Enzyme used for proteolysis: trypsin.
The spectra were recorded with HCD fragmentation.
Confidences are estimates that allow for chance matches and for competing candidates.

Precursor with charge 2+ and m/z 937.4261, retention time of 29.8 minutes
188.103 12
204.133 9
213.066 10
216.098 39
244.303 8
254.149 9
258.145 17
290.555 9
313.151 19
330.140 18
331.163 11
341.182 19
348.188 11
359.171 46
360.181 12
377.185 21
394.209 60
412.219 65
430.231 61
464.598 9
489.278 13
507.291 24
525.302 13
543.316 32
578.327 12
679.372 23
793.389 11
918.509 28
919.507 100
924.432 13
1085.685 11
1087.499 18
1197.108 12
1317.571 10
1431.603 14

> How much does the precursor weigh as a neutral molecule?
It is 1872.838 Da, since (m/z − 1.00728) × 2 gives that value.

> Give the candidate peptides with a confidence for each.
NTNINETYMNSMINSK
Chance of being right: 99%

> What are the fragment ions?
a2 188.10
b2 216.10
b3 330.14
y3-NH3 331.16
y3 348.19
y7 793.39
y8 924.43
y9 1087.50
y11 1317.57
y12 1431.60

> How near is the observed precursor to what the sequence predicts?
+1.6 ppm, based on a calculated m/z of 937.4246.

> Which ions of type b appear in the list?
b2 and b3.

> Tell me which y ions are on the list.
y3, y7, y8, y9, y11 and y12.